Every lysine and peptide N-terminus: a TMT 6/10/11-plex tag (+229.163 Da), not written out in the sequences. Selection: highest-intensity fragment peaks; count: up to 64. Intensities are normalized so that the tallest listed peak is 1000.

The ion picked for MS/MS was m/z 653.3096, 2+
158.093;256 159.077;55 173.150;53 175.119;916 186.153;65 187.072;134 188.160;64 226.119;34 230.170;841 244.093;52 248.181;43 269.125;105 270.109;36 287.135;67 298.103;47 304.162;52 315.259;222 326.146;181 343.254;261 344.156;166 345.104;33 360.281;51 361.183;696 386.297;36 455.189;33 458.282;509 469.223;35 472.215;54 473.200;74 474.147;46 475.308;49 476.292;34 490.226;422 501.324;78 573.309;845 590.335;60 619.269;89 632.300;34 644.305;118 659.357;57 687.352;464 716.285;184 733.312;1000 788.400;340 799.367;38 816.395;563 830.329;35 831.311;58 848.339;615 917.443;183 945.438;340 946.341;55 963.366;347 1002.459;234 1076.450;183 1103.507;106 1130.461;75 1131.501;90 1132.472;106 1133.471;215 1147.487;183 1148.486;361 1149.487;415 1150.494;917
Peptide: LDDNEEGER (prob. 99%)
Formula: C49[13C]4H85N14[15N]O23
Precursor mass error: -0.1 ppm
Bonds covered: 8 of 8
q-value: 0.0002
Order taken from the database: none
Ions assigned:
158.093	y1-NH3
159.077	int(EG-CO)
175.119	y1
187.072	int(EG)
230.170	intact tag
244.093	int(NE)
287.135	y2-NH3
304.162	y2
315.259	a1
343.254	b1
344.156	y3-NH3
345.104	int(DDN)
361.183	y3
458.282	b2
472.215	y4-H2O
473.200	y4-NH3
474.147	int(DDNE)
490.226	y4
573.309	b3
619.269	y5
644.305	parent-H2O²⁺
659.357	a4
687.352	b4
716.285	y6-NH3
733.312	y6
788.400	a5
799.367	b5-NH3
816.395	b5
830.329	y7-H2O
831.311	y7-NH3
848.339	y7
917.443	a6
945.438	b6
946.341	y8-NH3
963.366	y8
1002.459	b7
1103.507	a8
1131.501	b8

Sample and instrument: The biological material was derived from Drosophila melanogaster. The sample: run type: fraction series; strain: w1118; material: thorax (skeletal muscle), male; mixed conditions: age 1 week and 8 weeks; fraction: 14. Digested with trypsin. Setup: Orbitrap Fusion, HCD.